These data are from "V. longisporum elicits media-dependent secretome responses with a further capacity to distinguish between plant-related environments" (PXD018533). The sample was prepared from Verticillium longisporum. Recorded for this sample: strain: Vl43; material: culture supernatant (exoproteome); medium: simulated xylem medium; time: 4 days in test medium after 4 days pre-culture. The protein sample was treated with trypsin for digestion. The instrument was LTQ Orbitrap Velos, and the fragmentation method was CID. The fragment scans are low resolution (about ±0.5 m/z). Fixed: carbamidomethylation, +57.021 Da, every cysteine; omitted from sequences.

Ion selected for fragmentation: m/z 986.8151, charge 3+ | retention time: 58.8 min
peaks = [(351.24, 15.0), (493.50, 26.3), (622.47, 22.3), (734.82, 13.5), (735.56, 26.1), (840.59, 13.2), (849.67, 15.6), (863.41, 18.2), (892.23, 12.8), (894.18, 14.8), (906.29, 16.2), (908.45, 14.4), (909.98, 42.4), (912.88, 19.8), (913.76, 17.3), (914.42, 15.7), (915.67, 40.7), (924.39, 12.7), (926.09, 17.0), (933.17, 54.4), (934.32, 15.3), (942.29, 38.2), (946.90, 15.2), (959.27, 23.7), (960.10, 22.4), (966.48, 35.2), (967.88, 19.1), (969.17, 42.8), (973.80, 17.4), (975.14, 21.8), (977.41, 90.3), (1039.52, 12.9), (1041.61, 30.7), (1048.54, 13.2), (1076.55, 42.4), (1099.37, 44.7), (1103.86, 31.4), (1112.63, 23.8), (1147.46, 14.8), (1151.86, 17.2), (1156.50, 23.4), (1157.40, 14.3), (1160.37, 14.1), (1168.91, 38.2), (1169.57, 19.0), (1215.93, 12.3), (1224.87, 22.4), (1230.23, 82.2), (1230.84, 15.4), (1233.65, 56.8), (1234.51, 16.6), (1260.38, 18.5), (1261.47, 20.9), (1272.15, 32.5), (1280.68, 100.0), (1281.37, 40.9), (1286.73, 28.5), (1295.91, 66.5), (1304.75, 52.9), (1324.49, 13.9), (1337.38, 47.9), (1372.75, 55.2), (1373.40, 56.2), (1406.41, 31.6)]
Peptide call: TIALTFDDGPHIWTENAVNQLEAAGM[+15.9949]K
Confidence: secure, 99%
PTMs: oxidation on M26
Elemental formula: C130H200N34O43S
Error: +0.2 ppm
Cleavages seen: 17 of 26
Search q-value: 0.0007
Cleavage: one end was not made by the enzyme
Peak assignments:
1280.68: y23(2+)
977.41: y9
1230.23: y22(2+)
1233.65: b22(2+)
1372.75: y25(2+)
933.17: b17-H2O(2+)
1304.75: b24(2+)
1337.38: y24(2+)
1099.37: y20(2+)
1076.55: y10
915.67: y25(3+)
942.29: b17(2+)
1168.91: b21(2+)
1041.61: y19(2+)
735.56: y7
1112.63: b20(2+)
1156.50: y21(2+)
622.47: y6
1261.47: y12
863.41: y8
849.67: b15(2+)
351.24: y3
1147.46: y11
734.82: b13(2+)
840.59: b15-H2O(2+)
1048.54: b19(2+)
1039.52: b19-H2O(2+)